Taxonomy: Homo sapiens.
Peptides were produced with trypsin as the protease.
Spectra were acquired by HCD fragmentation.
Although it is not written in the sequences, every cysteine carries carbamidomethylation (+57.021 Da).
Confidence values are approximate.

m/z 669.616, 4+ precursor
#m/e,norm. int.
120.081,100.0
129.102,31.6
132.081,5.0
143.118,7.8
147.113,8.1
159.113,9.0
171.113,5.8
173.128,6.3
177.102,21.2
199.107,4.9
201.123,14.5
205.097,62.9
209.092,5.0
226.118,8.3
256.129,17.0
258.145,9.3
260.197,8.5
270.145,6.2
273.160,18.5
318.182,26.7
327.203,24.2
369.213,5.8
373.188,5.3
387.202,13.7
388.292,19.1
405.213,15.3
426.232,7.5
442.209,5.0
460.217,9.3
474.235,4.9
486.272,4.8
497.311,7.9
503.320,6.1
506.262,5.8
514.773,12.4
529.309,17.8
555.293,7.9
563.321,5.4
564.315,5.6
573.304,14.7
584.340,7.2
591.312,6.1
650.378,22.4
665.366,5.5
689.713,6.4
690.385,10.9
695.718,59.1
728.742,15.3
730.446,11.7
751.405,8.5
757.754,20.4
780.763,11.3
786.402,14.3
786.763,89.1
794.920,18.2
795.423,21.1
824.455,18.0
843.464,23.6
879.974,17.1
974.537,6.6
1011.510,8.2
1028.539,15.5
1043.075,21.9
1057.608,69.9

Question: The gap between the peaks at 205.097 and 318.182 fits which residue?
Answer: A gap of 113.085 fits leucine or isoleucine (L/I), residue mass 113.084.

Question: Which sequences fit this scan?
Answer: FGISSVPTKGLSSDNKPMVNLDKLK (99%)

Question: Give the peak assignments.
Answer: 147.11 is y1 +K, 260.20 is y2 +L, 388.29 is y3 +K, 503.32 is y4 +D, 730.45 is y6 +NL, 1057.61 is y9 +PMV, 529.31 is y9^2+, 650.38 is y11^2+ +NK, 751.41 is y13^2+ +SD, 794.92 is y14^2+ +S, 879.97 is y16^2+ +GL, 1043.08 is y19^2+ +PTK, 695.72 is y19^3+, 728.74 is y20^3+ +V, 757.75 is y21^3+ +S, 786.76 is y22^3+ +S, 824.46 is y23^3+ +I, 843.46 is y24^3+ +G, 205.10 is b2 +FG, 318.18 is b3 +I, 405.21 is b4 +S, 591.31 is b6 +SV, 974.54 is b10, 129.10 is y1-H2O, 387.20 is b4-H2O, 474.24 is b5-H2O, 573.30 is b6-H2O, 177.10 is a2, 563.32 is a6, 665.37 is p-NH3^4+, 143.12 is int(GI-CO), 171.11 is int(GI), 173.13 is int(IS-CO), 199.11 is int(PT), 201.12 is int(IS), 258.15 is int(GIS), 327.20 is int(PTK), 497.31 is int(PTKGL), 555.29 is int(PMVNL), 584.34 is int(PTKGLS), 120.08 is immonium F, 795.42 is y14^2+ M+1

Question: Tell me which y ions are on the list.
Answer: y1, y2, y3, y4, y6, y9, y11, y13, y14, y16, y19, y20, y21, y22, y23 and y24.

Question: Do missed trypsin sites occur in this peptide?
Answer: The peptide has 2, after K9 and K23.

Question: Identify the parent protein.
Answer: SAP domain-containing ribonucleoprotein (SARNP, P82979), residues 127 to 151.

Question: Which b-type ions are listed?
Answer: b2, b3, b4, b6 and b10.